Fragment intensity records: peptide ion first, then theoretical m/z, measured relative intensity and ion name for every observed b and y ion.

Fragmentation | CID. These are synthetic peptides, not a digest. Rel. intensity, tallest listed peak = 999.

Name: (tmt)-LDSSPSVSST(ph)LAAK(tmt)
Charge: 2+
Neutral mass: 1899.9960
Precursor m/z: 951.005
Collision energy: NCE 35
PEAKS
631.434 | 999 = y4
1172.613 | 819 = y9
458.281 | 729 = b2
632.345 | 609 = b4
376.276 | 529 = y1
915.498 | 519 = b7
779.882 | 450 = y13^2
1269.665 | 400 = y10
1443.729 | 380 = y12
447.313 | 320 = y2
518.350 | 300 = y3
1525.735 | 240 = b13
986.512 | 230 = y7
1002.531 | 220 = b8
545.313 | 210 = b3
816.430 | 180 = b6
1356.697 | 180 = y11
1270.577 | 150 = b10
343.254 | 140 = b1
1454.698 | 130 = b12
1558.756 | 120 = y13
899.480 | 110 = y6
812.448 | 80 = y5
1089.562 | 80 = b9
635.336 | 70 = y10^2
1085.581 | 70 = y8
729.398 | 60 = b5
722.368 | 40 = y12^2
543.294 | 20 = y8^2
586.810 | 20 = y9^2
493.760 | 10 = y7^2
1383.661 | 10 = b11

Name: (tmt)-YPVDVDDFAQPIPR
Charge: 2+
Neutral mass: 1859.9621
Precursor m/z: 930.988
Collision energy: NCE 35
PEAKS
1468.743 | 999 = y13
828.473 | 924 = y7
704.382 | 765 = b4
1157.595 | 691 = y10
1033.504 | 606 = b7
393.234 | 521 = b1
943.500 | 468 = y8
918.477 | 244 = b6
1272.622 | 138 = y11
1379.668 | 138 = b10
482.309 | 128 = y4
1058.526 | 128 = y9
803.450 | 106 = b5
589.355 | 74 = b3
681.404 | 64 = y6
1251.609 | 64 = b9
686.349 | 53 = y12^2
734.875 | 53 = y13^2
1371.690 | 53 = y12
610.367 | 42 = y5
1180.572 | 42 = b8
1589.805 | 42 = b12
490.286 | 32 = b2
1686.858 | 32 = b13
529.767 | 21 = y9^2
636.815 | 21 = y11^2
272.172 | 11 = y2

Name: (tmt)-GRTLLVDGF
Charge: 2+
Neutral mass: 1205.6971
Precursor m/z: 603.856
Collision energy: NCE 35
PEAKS
492.806 | 999 = b7^2
521.316 | 90 = b8^2
435.292 | 70 = b6^2
385.758 | 40 = b5^2
869.577 | 30 = b6
329.216 | 20 = b4^2
770.509 | 20 = b5
984.604 | 10 = b7

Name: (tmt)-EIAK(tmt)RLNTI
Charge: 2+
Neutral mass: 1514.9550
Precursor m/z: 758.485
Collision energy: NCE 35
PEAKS
579.382 | 999 = y8^2
642.414 | 759 = b7^2
692.937 | 500 = b8^2
359.213 | 280 = b1
1044.673 | 280 = y7
1157.757 | 280 = y8
528.850 | 250 = b5^2
585.392 | 180 = b6^2
616.378 | 150 = y5
472.297 | 130 = b2
522.840 | 120 = y7^2
973.636 | 110 = y6
487.321 | 90 = y6^2
900.592 | 90 = b4
543.334 | 70 = b3
450.800 | 50 = b4^2
1056.693 | 30 = b5
1169.777 | 10 = b6

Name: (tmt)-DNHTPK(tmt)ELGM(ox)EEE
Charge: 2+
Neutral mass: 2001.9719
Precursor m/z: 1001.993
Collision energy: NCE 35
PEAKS
697.347 | 999 = b4
928.467 | 879 = b12^2
1306.640 | 559 = y9
725.906 | 380 = b9^2
863.945 | 330 = b11^2
723.287 | 280 = y6
640.854 | 270 = b7^2
345.197 | 250 = b1
596.299 | 250 = b3
799.424 | 210 = b10^2
829.898 | 150 = y12^2
1407.688 | 150 = y10
1658.789 | 150 = y12
1280.700 | 140 = b7
1151.657 | 120 = b6
459.240 | 80 = b2
576.332 | 70 = b6^2
610.202 | 50 = y5
1393.784 | 50 = b8
852.329 | 40 = y7
1544.746 | 40 = y11
553.181 | 30 = y4
704.347 | 20 = y10^2

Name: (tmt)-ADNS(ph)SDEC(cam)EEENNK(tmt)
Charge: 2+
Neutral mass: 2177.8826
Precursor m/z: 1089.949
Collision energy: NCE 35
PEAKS
991.489 | 999 = y6
1280.563 | 809 = y8
1028.377 | 589 = b7
416.234 | 549 = b2
862.447 | 470 = y5
899.335 | 440 = b6
1482.622 | 420 = y10
1151.520 | 340 = y7
490.319 | 230 = y2
733.404 | 220 = y4
530.277 | 190 = b3
604.362 | 190 = y3
376.276 | 170 = y1
1317.450 | 150 = b9
1763.663 | 150 = y12
1395.590 | 140 = y9
698.298 | 120 = y9^2
1575.536 | 120 = b11
784.308 | 110 = b5
1649.620 | 80 = y11
1803.621 | 60 = b13
882.335 | 50 = y12^2
1188.408 | 50 = b8
576.264 | 40 = y7^2
825.314 | 40 = y11^2
1446.493 | 40 = b10
741.814 | 20 = y10^2
1689.578 | 20 = b12
1878.690 | 10 = y13

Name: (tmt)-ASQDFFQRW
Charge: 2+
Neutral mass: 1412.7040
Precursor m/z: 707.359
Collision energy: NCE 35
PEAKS
631.325 | 999 = b4
605.314 | 900 = b8^2
783.394 | 867 = y5
778.393 | 198 = b5
925.462 | 154 = b6
1053.520 | 154 = b7
1113.511 | 121 = y8
301.207 | 77 = b1
516.298 | 55 = b3
898.421 | 55 = y6
489.257 | 44 = y3
636.325 | 44 = y4
388.239 | 33 = b2
1026.479 | 33 = y7
361.198 | 22 = y2
1209.621 | 22 = b8

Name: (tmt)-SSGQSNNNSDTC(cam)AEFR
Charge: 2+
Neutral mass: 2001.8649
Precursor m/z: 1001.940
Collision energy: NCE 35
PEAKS
783.345 | 999 = y6
1220.534 | 989 = b10
1681.692 | 210 = b14
1414.565 | 190 = y12
322.187 | 130 = y2
589.314 | 100 = b4
790.389 | 100 = b6
985.404 | 90 = y8
1018.475 | 90 = b8
1099.447 | 90 = y9
904.432 | 80 = b7
1599.645 | 80 = y14
1686.677 | 80 = y15
682.298 | 70 = y5
898.372 | 70 = y7
1213.490 | 70 = y10
1552.650 | 70 = b13
1828.760 | 70 = b15
1105.507 | 60 = b9
1321.582 | 60 = b11
1327.533 | 50 = y11
1481.612 | 50 = b12
522.267 | 40 = y4
676.346 | 40 = b5
404.234 | 30 = b2
843.842 | 30 = y15^2
1542.624 | 30 = y13
317.202 | 20 = b1
451.230 | 20 = y3
461.256 | 20 = b3
664.270 | 10 = y11^2
707.786 | 10 = y12^2

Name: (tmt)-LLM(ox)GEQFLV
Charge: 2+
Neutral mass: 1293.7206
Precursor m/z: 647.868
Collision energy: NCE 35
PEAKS
1064.565 | 999 = b7
917.496 | 416 = b6
789.438 | 167 = b5
231.170 | 83 = y2
603.374 | 83 = b3

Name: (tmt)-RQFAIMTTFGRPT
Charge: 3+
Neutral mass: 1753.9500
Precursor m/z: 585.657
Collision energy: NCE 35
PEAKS
514.330 | 999 = b2
779.405 | 400 = y7
423.263 | 380 = b5^2
678.357 | 330 = y6
577.309 | 320 = y5
539.307 | 280 = b7^2
366.721 | 260 = b4^2
488.784 | 260 = b6^2
430.241 | 170 = y4
845.519 | 150 = b5
910.445 | 140 = y8
691.876 | 130 = b10^2
663.366 | 120 = b9^2
732.435 | 100 = b4
217.118 | 70 = y2
769.927 | 70 = b11^2
589.831 | 60 = b8^2
257.669 | 50 = b2^2
331.203 | 40 = b3^2
976.560 | 40 = b6
1023.529 | 40 = y9
386.271 | 30 = b1
661.398 | 30 = b3
289.158 | 20 = y5^2
373.219 | 20 = y3
512.268 | 20 = y9^2
818.453 | 20 = b12^2
193.639 | 10 = b1^2
455.726 | 10 = y8^2
685.350 | 10 = y12^2
1077.608 | 10 = b7

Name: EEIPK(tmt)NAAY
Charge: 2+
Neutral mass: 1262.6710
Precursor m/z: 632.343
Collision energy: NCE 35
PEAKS
541.806 | 999 = b8^2
892.509 | 819 = y6
446.758 | 769 = y6^2
503.300 | 300 = y7^2
506.287 | 260 = b7^2
259.092 | 180 = b2
372.177 | 150 = b3
253.118 | 80 = y2
470.769 | 60 = b6^2
438.198 | 50 = y4
469.229 | 40 = b4
826.487 | 40 = b5
1011.567 | 40 = b7
324.155 | 30 = y3
1005.593 | 30 = y7
182.081 | 20 = y1
398.232 | 20 = y5^2
567.821 | 20 = y8^2
795.456 | 20 = y5
940.530 | 20 = b6
1082.604 | 10 = b8

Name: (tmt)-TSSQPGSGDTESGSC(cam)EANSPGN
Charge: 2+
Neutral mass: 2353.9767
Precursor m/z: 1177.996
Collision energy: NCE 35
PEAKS
633.341 | 999 = b4
1276.585 | 764 = b11
1722.651 | 720 = y18
1079.406 | 691 = y11
992.374 | 353 = y10
874.447 | 323 = b7
1363.617 | 323 = b12
1507.671 | 323 = b14
1046.495 | 309 = b9
1867.781 | 279 = b17
374.167 | 162 = y4
931.468 | 162 = b8
505.282 | 147 = b3
1481.545 | 147 = y15
1796.744 | 103 = b16
418.250 | 88 = b2
1147.543 | 88 = b10
688.290 | 59 = y7
787.415 | 59 = b6
935.352 | 59 = y9
1420.639 | 59 = b13
1981.824 | 59 = b18
1937.741 | 44 = y20

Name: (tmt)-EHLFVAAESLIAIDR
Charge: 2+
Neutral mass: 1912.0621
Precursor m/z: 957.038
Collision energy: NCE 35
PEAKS
1304.721 | 999 = y12
1058.584 | 949 = y10
756.424 | 709 = b4
1157.652 | 679 = y11
855.493 | 649 = b5
609.356 | 579 = b3
496.272 | 500 = b2
926.530 | 420 = b6
987.547 | 390 = y9
1554.864 | 390 = y14
787.467 | 370 = y7
1417.805 | 370 = y13
359.213 | 280 = b1
1738.958 | 250 = b14
1126.609 | 240 = b8
916.510 | 210 = y8
997.567 | 180 = b7
1439.810 | 130 = b11
607.324 | 100 = b9^2
474.267 | 90 = y4
499.287 | 70 = b7^2
563.808 | 70 = b8^2
700.435 | 70 = y6
777.936 | 70 = y14^2
1213.641 | 70 = b9
1510.847 | 70 = b12
587.351 | 50 = y5
1326.725 | 50 = b10
720.408 | 40 = b11^2
1623.931 | 40 = b13
403.230 | 30 = y3
869.982 | 30 = b14^2
663.866 | 20 = b10^2
290.146 | 10 = y2

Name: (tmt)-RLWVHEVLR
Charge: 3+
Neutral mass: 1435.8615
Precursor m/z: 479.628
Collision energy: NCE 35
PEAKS
575.340 | 999 = b7^2
525.806 | 979 = b6^2
631.882 | 749 = b8^2
461.285 | 569 = b5^2
516.314 | 380 = y4
653.373 | 320 = y5
387.271 | 280 = y3
327.190 | 270 = y5^2
175.119 | 230 = y1
469.764 | 170 = y7^2
376.724 | 160 = y6^2
526.306 | 120 = y8^2
343.221 | 100 = b3^2
392.755 | 90 = b4^2
784.503 | 80 = b4
194.139 | 60 = y3^2
288.203 | 60 = y2
386.271 | 60 = b1
685.435 | 50 = b3
752.441 | 50 = y6
250.181 | 30 = b2^2
499.355 | 30 = b2
1051.605 | 30 = y8
938.521 | 20 = y7